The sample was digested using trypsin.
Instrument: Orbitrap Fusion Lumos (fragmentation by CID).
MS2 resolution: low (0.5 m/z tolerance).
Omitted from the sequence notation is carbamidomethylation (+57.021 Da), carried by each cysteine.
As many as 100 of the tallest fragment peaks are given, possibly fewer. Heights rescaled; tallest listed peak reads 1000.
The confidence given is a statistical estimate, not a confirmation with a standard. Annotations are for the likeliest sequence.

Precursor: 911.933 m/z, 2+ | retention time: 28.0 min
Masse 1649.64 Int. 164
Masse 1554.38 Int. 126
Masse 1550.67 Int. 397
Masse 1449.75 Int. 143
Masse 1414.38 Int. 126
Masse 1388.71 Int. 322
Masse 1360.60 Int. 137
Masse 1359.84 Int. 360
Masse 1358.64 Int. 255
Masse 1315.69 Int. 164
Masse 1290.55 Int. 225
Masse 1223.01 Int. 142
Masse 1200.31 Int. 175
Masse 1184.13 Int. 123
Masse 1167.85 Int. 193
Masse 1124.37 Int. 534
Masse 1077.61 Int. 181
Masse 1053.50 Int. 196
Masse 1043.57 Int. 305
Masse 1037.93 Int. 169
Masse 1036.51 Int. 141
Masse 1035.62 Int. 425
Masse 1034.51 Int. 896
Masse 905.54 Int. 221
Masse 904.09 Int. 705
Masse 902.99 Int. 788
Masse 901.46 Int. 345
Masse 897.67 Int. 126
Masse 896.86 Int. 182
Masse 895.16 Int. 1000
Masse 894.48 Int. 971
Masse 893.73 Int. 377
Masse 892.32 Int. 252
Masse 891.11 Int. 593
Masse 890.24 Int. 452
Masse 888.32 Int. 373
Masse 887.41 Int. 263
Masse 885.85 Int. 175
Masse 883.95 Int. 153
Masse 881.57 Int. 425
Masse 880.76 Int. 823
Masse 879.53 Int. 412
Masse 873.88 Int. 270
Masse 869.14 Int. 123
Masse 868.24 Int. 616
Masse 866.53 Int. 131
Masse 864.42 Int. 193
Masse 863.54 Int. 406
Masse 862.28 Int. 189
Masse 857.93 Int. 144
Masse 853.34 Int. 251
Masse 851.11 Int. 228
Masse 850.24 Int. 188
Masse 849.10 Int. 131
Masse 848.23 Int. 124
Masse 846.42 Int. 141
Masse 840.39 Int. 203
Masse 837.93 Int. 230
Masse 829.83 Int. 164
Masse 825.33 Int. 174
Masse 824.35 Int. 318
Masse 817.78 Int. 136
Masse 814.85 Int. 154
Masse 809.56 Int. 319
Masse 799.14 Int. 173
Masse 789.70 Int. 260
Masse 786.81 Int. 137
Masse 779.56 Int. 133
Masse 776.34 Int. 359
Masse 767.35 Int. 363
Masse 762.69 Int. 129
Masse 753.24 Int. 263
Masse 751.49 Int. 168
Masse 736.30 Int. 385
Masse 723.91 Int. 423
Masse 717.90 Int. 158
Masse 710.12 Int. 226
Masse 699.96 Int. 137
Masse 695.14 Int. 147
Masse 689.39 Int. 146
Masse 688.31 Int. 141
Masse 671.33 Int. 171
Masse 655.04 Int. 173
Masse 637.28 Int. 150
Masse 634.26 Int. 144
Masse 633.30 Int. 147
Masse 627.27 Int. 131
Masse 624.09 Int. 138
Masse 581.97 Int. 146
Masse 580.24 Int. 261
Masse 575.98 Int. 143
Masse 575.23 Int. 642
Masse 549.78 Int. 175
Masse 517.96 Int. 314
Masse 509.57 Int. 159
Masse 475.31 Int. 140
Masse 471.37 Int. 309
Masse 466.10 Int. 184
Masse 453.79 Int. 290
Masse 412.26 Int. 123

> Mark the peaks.
y7 905.54
y8 1034.51
y8^2 517.96
y9^2 575.23
y12^2 723.91
y13^2 767.35
b13 1388.71
b14^2 776.34
y7-18 887.41
y11-17 1358.64
y5-17 or y11^2 688.31
prec-18^2 902.99
y8 iso1 1035.62

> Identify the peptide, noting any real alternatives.
STTSAPEDEISNRYPR - 99%

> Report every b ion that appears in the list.
b13 and b14.

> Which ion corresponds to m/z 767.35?
The ion at m/z 767.35 is y13^2, corresponding to the last 13 residues (SAPEDEISNRYPR), charge 2+.

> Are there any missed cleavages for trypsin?
The count is 1, after R13.

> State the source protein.
PRKC apoptosis WT1 regulator protein (Pawr, Q925B0), residues 221 to 236.